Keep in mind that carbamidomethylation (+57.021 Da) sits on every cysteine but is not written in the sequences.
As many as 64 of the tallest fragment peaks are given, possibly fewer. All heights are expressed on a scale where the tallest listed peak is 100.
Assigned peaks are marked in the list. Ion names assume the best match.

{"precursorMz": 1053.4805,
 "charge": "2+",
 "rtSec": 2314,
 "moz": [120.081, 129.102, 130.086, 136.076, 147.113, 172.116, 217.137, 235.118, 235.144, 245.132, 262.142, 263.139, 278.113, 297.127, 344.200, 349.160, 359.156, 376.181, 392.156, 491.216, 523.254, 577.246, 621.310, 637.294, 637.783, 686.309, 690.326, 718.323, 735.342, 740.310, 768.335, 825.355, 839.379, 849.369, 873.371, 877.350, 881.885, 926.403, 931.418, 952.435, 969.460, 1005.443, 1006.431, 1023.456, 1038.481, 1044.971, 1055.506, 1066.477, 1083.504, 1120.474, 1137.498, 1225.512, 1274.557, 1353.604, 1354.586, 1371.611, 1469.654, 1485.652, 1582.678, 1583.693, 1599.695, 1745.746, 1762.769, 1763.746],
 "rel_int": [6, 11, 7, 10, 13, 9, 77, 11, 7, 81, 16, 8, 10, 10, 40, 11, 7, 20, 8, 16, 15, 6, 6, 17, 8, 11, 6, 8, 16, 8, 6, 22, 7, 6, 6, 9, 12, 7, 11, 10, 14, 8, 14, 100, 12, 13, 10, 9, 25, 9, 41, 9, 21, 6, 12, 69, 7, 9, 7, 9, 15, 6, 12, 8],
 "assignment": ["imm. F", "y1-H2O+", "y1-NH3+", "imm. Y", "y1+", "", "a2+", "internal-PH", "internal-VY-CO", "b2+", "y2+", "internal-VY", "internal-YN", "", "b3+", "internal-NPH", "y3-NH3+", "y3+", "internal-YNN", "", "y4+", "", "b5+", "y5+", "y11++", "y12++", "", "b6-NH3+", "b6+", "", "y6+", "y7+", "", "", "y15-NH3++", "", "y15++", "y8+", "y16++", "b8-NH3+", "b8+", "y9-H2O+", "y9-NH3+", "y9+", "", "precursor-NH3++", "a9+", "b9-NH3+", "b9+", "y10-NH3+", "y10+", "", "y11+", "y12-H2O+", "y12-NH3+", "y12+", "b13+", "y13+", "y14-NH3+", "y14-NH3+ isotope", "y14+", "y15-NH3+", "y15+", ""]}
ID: MIVYNNPHNPTGMNFNDK
Estimated probability: 99%
Formula: C91H136N26O28S2
Share of listed intensity explained: 90%
Bond coverage: 16 of 17
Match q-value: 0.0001
Observed mass: 2104.946 Da
Order not shown by the fragments: M1-I2

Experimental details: Sample conditions: organism: Metallosphaera javensis; material: whole cells; treatment: none (host monoculture). The proteins had been digested by trypsin. Instrument used: Orbitrap Exploris 480. Fragmentation used: HCD.